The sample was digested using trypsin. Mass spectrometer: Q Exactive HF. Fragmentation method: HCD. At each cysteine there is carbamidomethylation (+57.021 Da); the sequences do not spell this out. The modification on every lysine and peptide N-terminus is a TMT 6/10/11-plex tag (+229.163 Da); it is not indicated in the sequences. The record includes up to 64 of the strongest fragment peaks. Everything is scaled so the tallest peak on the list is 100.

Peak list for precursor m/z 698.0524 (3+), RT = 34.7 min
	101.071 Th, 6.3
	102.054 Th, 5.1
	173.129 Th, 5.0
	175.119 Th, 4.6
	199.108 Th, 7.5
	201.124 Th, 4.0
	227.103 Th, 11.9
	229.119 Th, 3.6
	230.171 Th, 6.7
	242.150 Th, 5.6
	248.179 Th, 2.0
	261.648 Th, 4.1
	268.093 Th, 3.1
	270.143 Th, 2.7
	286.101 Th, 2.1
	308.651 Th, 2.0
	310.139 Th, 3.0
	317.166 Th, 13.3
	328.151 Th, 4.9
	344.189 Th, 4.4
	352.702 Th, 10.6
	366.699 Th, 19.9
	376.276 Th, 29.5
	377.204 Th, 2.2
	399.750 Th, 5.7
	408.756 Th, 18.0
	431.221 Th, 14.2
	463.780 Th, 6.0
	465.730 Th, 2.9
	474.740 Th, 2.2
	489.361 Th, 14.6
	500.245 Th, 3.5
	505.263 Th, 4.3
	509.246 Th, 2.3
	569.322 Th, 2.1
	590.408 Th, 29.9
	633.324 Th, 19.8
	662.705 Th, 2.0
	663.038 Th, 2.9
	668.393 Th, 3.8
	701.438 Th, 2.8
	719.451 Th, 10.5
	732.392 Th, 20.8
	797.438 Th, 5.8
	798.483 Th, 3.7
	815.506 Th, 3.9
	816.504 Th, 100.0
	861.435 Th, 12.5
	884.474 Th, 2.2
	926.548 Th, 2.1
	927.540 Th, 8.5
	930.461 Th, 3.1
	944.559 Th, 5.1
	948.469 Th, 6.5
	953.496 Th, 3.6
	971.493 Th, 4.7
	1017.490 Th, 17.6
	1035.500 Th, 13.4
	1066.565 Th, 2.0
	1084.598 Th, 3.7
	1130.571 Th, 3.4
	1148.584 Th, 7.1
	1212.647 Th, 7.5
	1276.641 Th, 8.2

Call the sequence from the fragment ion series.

With m/z 698.0524 and charge 3+, the precursor has a neutral mass of 2091.135 Da.

The y series goes from the C-terminus, and its starting value is water plus a proton (19.018):
y1 376.276: +357.258 = K(+229.16)
y2 489.361: +113.085 = L/I
y3 590.408: +101.047 = T
y4 719.451: +129.043 = E
y5 816.504: +97.053 = P
y6 944.559: +128.055 = Q
From the final y ion to the full peptide (MH+): 1147.58 = a stretch of undetermined residues

The b ions, taken from the N-terminus, build up from a proton (1.007):
b1 377.204: +376.197 = M(+15.99) with the terminal +229.16
b2 505.263: +128.059 = Q
b3 633.324: +128.061 = Q
b4 732.392: +99.068 = V
b5 861.435: +129.043 = E
b6 948.469: +87.034 = S
b7 1035.500: +87.031 = S
b8 1148.584: +113.084 = L/I
b9 1276.641: +128.057 = Q

Calculated mass 2091.129 Da; matched peptide M[Oxidation]QQVESSLQPETLK. The ladders do not distinguish L from I.

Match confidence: near certain, 99%
Marked peaks: immonium Q 101.071; immonium E 102.054; internal-SL-28 173.129; internal-PE-28 199.108; internal-SL 201.124; internal-PE 227.103; internal-VE 229.119; intact tag 230.171; internal-LQ 242.150; internal-PET-18 310.139; internal-PET 328.151; y1 376.276; b1 377.204; y5-18(2+) 399.750; y5(2+) 408.756; y6-18(2+) 463.780; y2 489.361; b2 505.263; b3-64 569.322; y3 590.408; b3 633.324; b4-64 668.393; y4-18 701.438; y4 719.451; b4 732.392; b5-64 797.438; y5 816.504; b5 861.435; b6-64 884.474; y6-18 926.548; y6-17 927.540; b6-18 930.461; y6 944.559; b6 948.469; b7-18 1017.490; b7 1035.500; b8-18 1130.571; b8 1148.584; b9-64 1212.647; b9 1276.641